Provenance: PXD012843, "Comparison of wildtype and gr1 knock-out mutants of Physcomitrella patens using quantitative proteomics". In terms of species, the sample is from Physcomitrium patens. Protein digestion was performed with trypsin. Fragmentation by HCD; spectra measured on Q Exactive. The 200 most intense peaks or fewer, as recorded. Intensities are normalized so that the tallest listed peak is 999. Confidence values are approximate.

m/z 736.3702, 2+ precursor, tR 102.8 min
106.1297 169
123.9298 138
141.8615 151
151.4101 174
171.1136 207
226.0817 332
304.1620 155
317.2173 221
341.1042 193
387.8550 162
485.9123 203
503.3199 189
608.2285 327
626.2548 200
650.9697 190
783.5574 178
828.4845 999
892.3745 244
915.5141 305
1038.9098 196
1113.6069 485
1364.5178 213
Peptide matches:
#1 ENDPTSPEVSVGIK (90%)
Mods: none
Intensity explained: 52%
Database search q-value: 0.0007
Protein match: Glucose-methanol-choline oxidoreductase C-terminal domain-containing protein (LOC112284991, A9RD44)
Neutral mass: 1470.726 Da
Residues the ladder does not order: E1-D3, P4-T5, P7-V9, S10-V11, G12-K14
Peak assignments:
GI internal	171.11
b2-H2O	226.08
y3	317.22
b3-H2O	341.10
y5	503.32
y8	828.48
y9	915.51
y11	1113.61